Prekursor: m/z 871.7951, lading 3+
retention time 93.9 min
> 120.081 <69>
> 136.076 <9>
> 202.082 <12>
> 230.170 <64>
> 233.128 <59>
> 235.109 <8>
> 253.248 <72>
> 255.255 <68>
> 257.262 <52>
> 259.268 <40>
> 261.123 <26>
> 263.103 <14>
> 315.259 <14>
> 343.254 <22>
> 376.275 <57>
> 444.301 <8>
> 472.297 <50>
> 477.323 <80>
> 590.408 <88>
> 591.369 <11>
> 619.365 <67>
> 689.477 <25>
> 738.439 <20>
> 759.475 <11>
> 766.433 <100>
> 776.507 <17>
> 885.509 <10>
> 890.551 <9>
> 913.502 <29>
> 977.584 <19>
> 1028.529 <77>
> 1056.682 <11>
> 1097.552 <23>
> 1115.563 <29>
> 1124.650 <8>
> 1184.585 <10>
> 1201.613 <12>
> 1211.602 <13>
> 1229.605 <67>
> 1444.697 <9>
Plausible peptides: {"(tmt)-LEFFFDSNPYFSNSVLTK(tmt)": "99%"}
Formula: C119[13C]8H183N23[15N]2O34
Calculated mass: 2612.3568 Da
Bonds covered: 16 of 17
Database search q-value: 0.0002
Measured neutral mass: 2612.363 Da
Stretches of unproven order: P9-Y10
Fragment assignments: 376.275 y1 | 477.323 y2 | 590.408 y3 | 689.477 y4 | 776.507 y5 | 890.551 y6 | 977.584 y7 | 1124.650 y8 | 343.254 b1 | 472.297 b2 | 619.365 b3 | 766.433 b4 | 913.502 b5 | 1028.529 b6 | 1115.563 b7 | 1229.605 b8 | 759.475 y5-NH3 | 1097.552 b7-H2O | 1211.602 b8-H2O | 315.259 a1 | 444.301 a2 | 591.369 a3 | 738.439 a4 | 885.509 a5 | 1201.613 a8 | 202.082 int SN | 233.128 int PY-CO | 235.109 int FS | 261.123 int PY | 263.103 int FD | 120.081 immonium F | 136.076 immonium Y | 230.170 cleaved tag

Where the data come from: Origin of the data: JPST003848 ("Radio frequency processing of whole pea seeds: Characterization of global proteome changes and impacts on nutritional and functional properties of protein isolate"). The sample analysed here came from Lathyrus oleraceus subsp. oleraceus. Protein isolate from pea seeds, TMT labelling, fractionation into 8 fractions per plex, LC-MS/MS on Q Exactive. The peptides result from digestion with trypsin. The instrument used was Q Exactive.